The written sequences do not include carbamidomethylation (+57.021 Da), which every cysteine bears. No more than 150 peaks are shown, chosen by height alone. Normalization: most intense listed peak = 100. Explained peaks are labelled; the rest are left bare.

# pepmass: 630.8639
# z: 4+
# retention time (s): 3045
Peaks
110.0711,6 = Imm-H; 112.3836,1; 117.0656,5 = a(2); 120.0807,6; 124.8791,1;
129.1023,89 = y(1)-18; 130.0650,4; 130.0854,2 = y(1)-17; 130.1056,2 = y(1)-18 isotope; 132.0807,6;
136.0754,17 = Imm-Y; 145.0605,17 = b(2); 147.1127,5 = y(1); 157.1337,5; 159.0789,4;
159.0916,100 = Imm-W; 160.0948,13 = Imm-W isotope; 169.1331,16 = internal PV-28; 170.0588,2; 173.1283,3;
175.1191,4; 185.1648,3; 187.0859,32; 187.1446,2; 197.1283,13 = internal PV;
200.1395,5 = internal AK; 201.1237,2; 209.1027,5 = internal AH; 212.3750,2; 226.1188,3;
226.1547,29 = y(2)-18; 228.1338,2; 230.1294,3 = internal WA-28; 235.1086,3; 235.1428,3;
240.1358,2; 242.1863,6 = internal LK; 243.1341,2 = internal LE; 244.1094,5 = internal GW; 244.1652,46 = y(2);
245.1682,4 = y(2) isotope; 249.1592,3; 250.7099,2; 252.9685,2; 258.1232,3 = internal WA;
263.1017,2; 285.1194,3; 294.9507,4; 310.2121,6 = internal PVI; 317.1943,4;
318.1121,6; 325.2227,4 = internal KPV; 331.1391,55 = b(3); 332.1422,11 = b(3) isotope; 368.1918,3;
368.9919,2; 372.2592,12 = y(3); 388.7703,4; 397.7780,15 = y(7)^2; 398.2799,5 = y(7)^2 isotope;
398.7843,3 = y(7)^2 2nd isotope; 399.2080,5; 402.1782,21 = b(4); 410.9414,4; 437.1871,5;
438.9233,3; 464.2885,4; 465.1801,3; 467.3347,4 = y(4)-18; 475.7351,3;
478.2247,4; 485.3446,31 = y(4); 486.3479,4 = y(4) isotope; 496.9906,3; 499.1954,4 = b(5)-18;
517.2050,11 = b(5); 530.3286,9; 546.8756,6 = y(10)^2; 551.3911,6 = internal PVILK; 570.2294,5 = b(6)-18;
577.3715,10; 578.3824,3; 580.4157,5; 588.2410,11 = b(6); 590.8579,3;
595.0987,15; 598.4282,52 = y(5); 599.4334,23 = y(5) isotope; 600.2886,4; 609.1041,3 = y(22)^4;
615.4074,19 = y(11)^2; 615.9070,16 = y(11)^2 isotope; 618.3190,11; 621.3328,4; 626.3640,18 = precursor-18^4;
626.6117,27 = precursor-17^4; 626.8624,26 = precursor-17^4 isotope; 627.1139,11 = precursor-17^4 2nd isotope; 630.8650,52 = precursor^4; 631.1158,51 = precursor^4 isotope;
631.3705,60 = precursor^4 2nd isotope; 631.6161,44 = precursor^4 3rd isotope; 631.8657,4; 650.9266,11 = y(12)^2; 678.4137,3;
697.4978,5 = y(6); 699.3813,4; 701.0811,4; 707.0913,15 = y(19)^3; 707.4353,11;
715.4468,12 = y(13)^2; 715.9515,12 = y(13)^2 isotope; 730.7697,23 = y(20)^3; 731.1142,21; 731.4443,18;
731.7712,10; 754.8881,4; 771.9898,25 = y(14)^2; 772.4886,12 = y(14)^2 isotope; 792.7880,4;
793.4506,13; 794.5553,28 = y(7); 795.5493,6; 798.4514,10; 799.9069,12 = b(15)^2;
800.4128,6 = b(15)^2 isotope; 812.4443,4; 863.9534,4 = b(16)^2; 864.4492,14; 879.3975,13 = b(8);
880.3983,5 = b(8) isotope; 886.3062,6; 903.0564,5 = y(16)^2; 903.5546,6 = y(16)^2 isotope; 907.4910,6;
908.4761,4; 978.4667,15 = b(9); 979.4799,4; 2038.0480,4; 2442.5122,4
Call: SGWADAKYVLEAHGLKPVILKPK
ID confidence: 0.99
Modifications: none | Monoisotopic mass: 2519.4264 Da | Precursor mass error: +0.0 ppm | Share of listed intensity explained: 76% | Backbone bonds with an ion: 21 of 22 | Species: Homo sapiens | Observed mass: 2519.426 Da | Residues whose order the peaks leave open: G14-L15

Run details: Organism of origin: Homo sapiens. Protease used: trypsin. The fragments were produced by HCD.